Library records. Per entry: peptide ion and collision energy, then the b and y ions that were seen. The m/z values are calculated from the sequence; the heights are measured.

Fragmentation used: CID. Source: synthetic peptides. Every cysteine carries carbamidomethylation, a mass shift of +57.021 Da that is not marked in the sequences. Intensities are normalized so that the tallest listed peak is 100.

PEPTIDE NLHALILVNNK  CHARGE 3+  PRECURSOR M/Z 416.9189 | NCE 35
147.11	1	y1+
228.13	2	b2+
237.64	18	y4++
261.16	15	y2+
275.16	5	b5++
294.18	81	y5++
331.70	38	b6++
350.72	18	y6++
375.20	44	y3+
388.24	67	b7++
407.26	6	y7++
437.78	28	b8++
474.27	100	y4+
494.80	7	b9++
511.31	13	y9++
549.31	34	b5+
551.82	2	b10++
567.85	5	y10++
587.35	73	y5+
662.40	59	b6+
700.44	4	y6+
775.48	13	b7+

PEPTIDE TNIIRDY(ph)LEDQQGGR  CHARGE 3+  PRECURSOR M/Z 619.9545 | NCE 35
209.11	2	y4++
216.10	11	b2+
273.14	2	y5++
289.16	14	y3+
329.18	8	b3+
330.66	5	y6++
357.20	5	b6++
395.18	3	y7++
417.22	16	y4+
442.27	5	b4+
451.72	5	y8++
478.72	5	b7++
535.26	14	b8++
545.28	14	y5+
573.23	5	y9++
598.37	29	b5+
599.78	25	b9++
630.75	3	y10++
657.29	11	b10++
660.31	27	y6+
708.80	16	y11++
713.39	8	b6+
721.32	16	b11++
765.34	17	y12++
785.35	25	b12++
789.35	17	y7+
813.86	10	b13++
821.88	100	y13++
842.37	6	b14++
878.90	5	y14++
902.43	3	y8+
956.42	8	b7+
1069.51	5	b8+
1198.55	5	b9+
1313.58	2	b10+

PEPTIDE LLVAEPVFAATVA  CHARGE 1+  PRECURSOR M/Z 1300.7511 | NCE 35
526.32	1	b5+
579.31	3	y6+
722.44	3	b7+
775.43	4	y8+
869.51	5	b8+
904.48	3	y9+
940.55	11	b9+
1011.59	42	b10+
1112.64	31	b11+
1211.70	100	b12+

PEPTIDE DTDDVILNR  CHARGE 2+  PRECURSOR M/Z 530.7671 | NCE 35
175.12	9	y1+
217.08	13	b2+
289.16	34	y2+
332.11	5	b3+
402.25	81	y3+
422.73	3	y7++
447.14	16	b4+
473.25	5	y8++
515.33	100	y4+
546.20	56	b5+
614.40	23	y5+
659.29	64	b6+
729.43	15	y6+
772.37	26	b7+
844.45	39	y7+
886.42	6	b8+

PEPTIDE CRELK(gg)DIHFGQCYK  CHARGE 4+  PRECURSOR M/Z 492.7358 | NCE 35
147.11	1	y1+
280.14	1	b4++
299.64	2	y4++
310.18	2	y2+
313.81	1	y7+++
317.14	4	b2+
328.15	1	y5++
351.50	2	y8+++
389.53	5	b8+++
389.85	2	y9+++
401.21	47	b5++
438.55	5	b9+++
446.18	19	b3+
457.56	6	b10+++
458.72	54	b6++
470.21	55	y3+
500.25	2	b11+++
508.25	13	y11+++
515.26	2	b7++
526.75	89	y8++
551.27	1	y12+++
553.59	2	b12+++
559.27	24	b4+
584.27	100	y9++
598.27	5	y4+
603.30	6	y13+++
607.94	6	b13+++
655.29	20	y5+
657.32	5	b9++
685.84	1	b10++
705.34	20	y10++
749.86	3	b11++
761.88	1	y11++
801.40	2	b5+
802.36	26	y6+
829.88	2	b12++
939.41	1	y7+

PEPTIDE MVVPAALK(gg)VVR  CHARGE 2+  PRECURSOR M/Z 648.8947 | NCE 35
231.12	9	b2+
274.19	2	y2+
330.18	9	b3+
373.26	3	y3+
427.24	1	b4+
484.31	100	y8++
498.27	1	b5+
533.84	37	y9++
569.31	3	b6+
583.37	2	y10++
615.39	5	y4+
682.40	2	b7+
728.48	5	y5+
799.51	4	y6+
870.55	2	y7+
924.53	2	b8+
967.60	48	y8+
1023.60	2	b9+
1066.67	3	y9+
1122.67	2	b10+

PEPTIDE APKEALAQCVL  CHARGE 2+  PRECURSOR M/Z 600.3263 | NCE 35
231.17	9	y2+
249.14	4	b5++
297.19	9	b3+
341.20	2	b7++
391.20	31	y3+
405.23	4	b8++
426.23	11	b4+
485.24	31	b9++
497.27	28	b5+
516.28	3	y9++
519.26	24	y4+
534.78	100	b10++
564.81	26	y10++
590.30	25	y5+
610.36	62	b6+
681.39	55	b7+
703.38	14	y6+
774.42	5	y7+
809.45	63	b8+
903.46	7	y8+
969.48	20	b9+
1031.56	4	y9+
1068.55	3	b10+

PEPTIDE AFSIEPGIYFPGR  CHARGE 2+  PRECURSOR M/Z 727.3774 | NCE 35
306.14	2	b3+
329.19	9	y3+
419.23	3	b4+
453.75	5	y8++
476.26	13	y4+
518.27	3	y9++
548.27	17	b5+
574.81	1	y10++
618.32	10	y11++
639.32	18	y5+
645.32	4	b6+
691.86	5	y12++
702.35	2	b7+
752.41	2	y6+
809.43	3	y7+
815.43	11	b8+
906.48	100	y8+
978.49	11	b9+
1035.53	22	y9+
1125.56	9	b10+
1148.61	2	y10+
1235.64	3	y11+
1279.64	2	b12+

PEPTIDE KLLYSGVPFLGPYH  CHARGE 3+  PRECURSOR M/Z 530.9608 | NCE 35
293.65	1	y5++
367.19	6	y6++
381.23	6	b7++
416.19	100	y3+
429.76	2	b8++
473.21	23	y4+
503.29	7	b9++
518.33	1	b4+
559.83	15	b10++
586.30	6	y5+
588.34	5	b11++
662.39	7	b6+
733.37	2	y6+
761.46	36	b7+
830.42	11	y7+
1005.58	2	b9+

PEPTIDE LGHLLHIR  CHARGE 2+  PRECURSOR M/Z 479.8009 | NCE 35
175.12	4	y1+
288.20	7	y2+
308.17	19	b3+
336.20	1	b6++
394.75	100	y6++
421.26	14	b4+
423.26	25	y7++
425.26	21	y3+
534.34	13	b5+
538.35	36	y4+
651.43	30	y5+
671.40	6	b6+
784.48	7	b7+
788.49	1	y6+